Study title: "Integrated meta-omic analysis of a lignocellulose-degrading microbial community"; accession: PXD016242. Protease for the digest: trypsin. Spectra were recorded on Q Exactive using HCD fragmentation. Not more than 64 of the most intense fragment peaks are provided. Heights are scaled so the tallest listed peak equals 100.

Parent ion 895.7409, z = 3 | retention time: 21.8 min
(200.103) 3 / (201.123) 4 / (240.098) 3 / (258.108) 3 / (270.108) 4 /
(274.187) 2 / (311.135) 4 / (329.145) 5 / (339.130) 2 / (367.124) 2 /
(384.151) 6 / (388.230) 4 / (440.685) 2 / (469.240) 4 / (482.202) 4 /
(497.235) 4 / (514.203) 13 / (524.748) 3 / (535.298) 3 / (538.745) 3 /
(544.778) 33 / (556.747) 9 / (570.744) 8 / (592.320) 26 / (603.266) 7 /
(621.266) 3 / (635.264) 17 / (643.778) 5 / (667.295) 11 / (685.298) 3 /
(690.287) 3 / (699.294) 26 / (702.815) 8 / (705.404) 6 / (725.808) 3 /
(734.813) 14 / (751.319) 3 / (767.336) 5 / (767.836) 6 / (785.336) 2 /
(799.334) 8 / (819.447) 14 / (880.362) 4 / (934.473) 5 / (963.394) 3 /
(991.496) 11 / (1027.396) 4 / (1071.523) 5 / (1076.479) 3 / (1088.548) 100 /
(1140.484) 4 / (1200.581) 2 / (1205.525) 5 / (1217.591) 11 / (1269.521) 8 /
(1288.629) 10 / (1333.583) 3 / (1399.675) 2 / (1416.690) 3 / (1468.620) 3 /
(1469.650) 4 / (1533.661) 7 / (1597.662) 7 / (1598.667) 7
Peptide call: SIEM[Oxidation]HHEM[Oxidation]IEQAEPGDNIGFNVR (secure, 99%)
Calculated monoisotopic mass: 2684.1959 Da; Precursor error: +1.8 ppm; Matched intensity: 83%; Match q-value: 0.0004; Taxon: Methanothermobacter thermautotrophicus; Residues the ladder does not order: S1-I2, E3-H6, V22-R23
Fragment matches:
(200.103) 3 (internal QA) / (201.123) 4 (b2+) / (240.098) 3 (internal EQ-H2O) / (258.108) 3 (internal EQ) / (270.108) 4 (internal PGD) /
(274.187) 2 (y2+) / (311.135) 4 (internal EQA-H2O) / (329.145) 5 (internal EQA) / (339.130) 2 (?) / (367.124) 2 (?) /
(384.151) 6 (internal PGDN) / (388.230) 4 (y3+) / (440.685) 2 (b7++) / (469.240) 4 (?) / (482.202) 4 (?) /
(497.235) 4 (internal PGDNI) / (514.203) 13 (b8++) / (524.748) 3 (?) / (535.298) 3 (y4+) / (538.745) 3 (?) /
(544.778) 33 (y10++) / (556.747) 9 (?) / (570.744) 8 (b9++) / (592.320) 26 (y5+) / (603.266) 7 (?) /
(621.266) 3 (?) / (635.264) 17 (b10++) / (643.778) 5 (?) / (667.295) 11 (?) / (685.298) 3 (?) /
(690.287) 3 (b11-H2O++) / (699.294) 26 (b11++) / (702.815) 8 (?) / (705.404) 6 (y6+) / (725.808) 3 (b12-H2O++) /
(734.813) 14 (b12++) / (751.319) 3 (b6+) / (767.336) 5 (?) / (767.836) 6 (?) / (785.336) 2 (?) /
(799.334) 8 (b13++) / (819.447) 14 (y7+) / (880.362) 4 (b7+) / (934.473) 5 (y8+) / (963.394) 3 (b8-CH4SO+) /
(991.496) 11 (y9+) / (1027.396) 4 (b8+) / (1071.523) 5 (y10-NH3+) / (1076.479) 3 (b9-CH4SO+) / (1088.548) 100 (y10+) /
(1140.484) 4 (b9+) / (1200.581) 2 (?) / (1205.525) 5 (b10-CH4SO+) / (1217.591) 11 (y11+) / (1269.521) 8 (b10+) /
(1288.629) 10 (y12+) / (1333.583) 3 (b11-CH4SO+) / (1399.675) 2 (?) / (1416.690) 3 (y13+) / (1468.620) 3 (b12+) /
(1469.650) 4 (?) / (1533.661) 7 (b13-CH4SO+) / (1597.662) 7 (b13+) / (1598.667) 7 (b13+ M+1)